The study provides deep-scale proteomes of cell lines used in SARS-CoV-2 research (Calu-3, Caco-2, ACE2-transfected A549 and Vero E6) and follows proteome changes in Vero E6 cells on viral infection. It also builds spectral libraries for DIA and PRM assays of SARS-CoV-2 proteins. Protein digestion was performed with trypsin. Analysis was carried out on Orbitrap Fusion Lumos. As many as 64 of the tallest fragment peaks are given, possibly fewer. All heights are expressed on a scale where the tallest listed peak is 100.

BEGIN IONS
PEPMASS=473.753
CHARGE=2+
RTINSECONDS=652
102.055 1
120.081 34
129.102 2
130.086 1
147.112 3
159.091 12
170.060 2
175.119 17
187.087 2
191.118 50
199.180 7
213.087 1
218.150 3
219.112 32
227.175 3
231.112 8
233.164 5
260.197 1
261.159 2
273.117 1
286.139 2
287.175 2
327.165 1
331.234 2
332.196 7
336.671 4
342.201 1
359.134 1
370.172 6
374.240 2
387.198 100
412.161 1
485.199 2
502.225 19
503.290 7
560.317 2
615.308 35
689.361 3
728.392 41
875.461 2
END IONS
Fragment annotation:
* 175.119 = y1
* 387.198 = y3
* 502.225 = y4
* 615.308 = y5
* 728.392 = y6
* 875.461 = y7
* 219.112 = b2
* 332.196 = b3
* 273.117 = y2-NH3
* 370.172 = y3-NH3
* 485.199 = y4-NH3
* 191.118 = a2
* 199.180 = internal-LL-CO
* 213.087 = internal-DP
* 227.175 = internal-LL
* 233.164 = internal-FL-CO
* 261.159 = internal-FL
* 342.201 = internal-LLD
* 374.240 = internal-FLL
* 120.081 = F immonium
Leading candidate: AFLLDPDR
Est. probability: 0.99
PTMs: none | Chemical formula: C43H67N11O13 | Monoisotopic mass: 945.4920 Da | Share of listed intensity explained: 86% | Cleavages seen: 6 of 7 | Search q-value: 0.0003 | Observed mass: 945.491 Da